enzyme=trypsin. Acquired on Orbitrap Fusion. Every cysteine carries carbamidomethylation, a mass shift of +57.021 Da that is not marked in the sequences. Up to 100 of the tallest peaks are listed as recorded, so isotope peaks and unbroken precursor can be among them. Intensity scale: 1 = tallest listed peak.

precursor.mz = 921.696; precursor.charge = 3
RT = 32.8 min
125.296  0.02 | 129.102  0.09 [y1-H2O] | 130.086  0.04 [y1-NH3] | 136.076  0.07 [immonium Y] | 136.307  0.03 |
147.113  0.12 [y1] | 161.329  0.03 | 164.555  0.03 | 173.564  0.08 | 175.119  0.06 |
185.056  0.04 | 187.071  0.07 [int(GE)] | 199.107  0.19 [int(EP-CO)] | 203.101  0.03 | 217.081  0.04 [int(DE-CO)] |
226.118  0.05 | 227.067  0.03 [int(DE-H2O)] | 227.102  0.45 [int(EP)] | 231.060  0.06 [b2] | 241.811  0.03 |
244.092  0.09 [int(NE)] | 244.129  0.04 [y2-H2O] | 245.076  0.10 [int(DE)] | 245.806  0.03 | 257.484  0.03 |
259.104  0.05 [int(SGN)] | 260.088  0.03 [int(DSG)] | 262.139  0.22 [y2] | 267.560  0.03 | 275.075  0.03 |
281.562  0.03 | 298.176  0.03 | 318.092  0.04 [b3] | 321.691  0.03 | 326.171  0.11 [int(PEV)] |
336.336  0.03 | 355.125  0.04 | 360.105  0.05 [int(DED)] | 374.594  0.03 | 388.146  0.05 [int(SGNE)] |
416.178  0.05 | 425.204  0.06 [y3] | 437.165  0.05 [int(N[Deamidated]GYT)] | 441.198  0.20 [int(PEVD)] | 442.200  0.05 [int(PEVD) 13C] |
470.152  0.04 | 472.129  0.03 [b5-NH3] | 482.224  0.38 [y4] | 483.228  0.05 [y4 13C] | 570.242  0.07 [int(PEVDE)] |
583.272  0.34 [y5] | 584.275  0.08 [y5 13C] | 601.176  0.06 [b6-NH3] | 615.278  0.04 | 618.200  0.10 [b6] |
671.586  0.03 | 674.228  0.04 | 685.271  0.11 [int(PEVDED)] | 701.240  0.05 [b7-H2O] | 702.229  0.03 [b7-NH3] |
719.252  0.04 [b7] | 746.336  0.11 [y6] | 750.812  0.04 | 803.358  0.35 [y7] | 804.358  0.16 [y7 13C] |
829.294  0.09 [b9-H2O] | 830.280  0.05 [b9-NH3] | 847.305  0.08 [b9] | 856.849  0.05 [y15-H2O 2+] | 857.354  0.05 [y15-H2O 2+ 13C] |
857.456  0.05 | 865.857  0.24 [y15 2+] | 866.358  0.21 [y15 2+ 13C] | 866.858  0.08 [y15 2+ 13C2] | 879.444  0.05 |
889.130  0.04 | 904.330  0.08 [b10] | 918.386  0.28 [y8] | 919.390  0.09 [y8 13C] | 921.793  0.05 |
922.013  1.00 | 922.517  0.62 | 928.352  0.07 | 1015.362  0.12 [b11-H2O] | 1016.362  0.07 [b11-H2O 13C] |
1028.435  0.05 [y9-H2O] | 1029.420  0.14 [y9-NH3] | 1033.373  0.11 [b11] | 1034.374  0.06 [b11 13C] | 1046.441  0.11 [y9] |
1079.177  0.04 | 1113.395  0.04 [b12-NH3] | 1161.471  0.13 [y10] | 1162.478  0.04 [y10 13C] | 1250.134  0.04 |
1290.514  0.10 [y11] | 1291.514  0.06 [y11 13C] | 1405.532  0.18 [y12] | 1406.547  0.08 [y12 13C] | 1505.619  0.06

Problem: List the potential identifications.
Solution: DDSGNETGAGEPEVDEDQN[Deamidated]GYTGYDK
Assignment confidence: confident, 99%
Other candidates: none

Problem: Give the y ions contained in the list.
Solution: y1, y2, y3, y4, y5, y6, y7, y8, y9, y10, y11, y12 and y15.